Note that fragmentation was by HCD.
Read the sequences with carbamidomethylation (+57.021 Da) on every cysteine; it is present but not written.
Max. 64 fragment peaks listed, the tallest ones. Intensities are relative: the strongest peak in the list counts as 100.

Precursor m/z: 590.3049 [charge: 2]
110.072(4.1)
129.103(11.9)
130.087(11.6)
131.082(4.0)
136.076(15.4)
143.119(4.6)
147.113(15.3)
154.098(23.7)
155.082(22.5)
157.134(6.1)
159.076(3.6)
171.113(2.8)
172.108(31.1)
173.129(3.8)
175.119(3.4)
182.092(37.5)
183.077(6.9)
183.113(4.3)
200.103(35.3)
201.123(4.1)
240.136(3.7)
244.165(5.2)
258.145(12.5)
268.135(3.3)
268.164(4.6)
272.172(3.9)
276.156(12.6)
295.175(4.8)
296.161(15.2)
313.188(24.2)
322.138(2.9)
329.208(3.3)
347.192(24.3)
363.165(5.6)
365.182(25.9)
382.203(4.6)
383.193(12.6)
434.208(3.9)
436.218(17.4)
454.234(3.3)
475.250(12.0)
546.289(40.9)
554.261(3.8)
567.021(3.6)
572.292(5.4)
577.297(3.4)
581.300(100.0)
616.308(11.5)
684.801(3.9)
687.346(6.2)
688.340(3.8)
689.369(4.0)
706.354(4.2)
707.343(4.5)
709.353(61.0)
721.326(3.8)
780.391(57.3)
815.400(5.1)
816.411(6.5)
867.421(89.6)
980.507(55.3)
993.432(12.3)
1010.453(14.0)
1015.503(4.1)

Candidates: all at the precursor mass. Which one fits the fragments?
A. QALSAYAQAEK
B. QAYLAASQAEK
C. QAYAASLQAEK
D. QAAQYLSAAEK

The answer is A. Matched b and y ions stand at 11 for A, 7 for B, 8 for C and 5 for D.

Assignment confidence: 99%
Fragment assignments: 129.103 (y1-H2O); 130.087 (y1-NH3); 131.082 (int. SA-CO); 136.076 (immonium Y); 147.113 (y1); 159.076 (int. SA); 172.108 (a2); 173.129 (int. LS-CO); 182.092 (b2-H2O); 183.077 (b2-NH3); 183.113 (int. LS-H2O); 200.103 (b2); 201.123 (int. LS); 258.145 (y2-H2O); 276.156 (y2); 295.175 (b3-H2O); 296.161 (b3-NH3); 313.188 (b3); 322.138 (int. SAY); 347.192 (y3); 363.165 (int. YAQ); 383.193 (b4-NH3); 454.234 (b5-NH3); 475.250 (y4); 546.289 (y5); 581.300 (precursor-H2O^2); 616.308 (b6-H2O); 687.346 (b7-H2O); 709.353 (y6); 780.391 (y7); 815.400 (b8-H2O); 867.421 (y8); 980.507 (y9)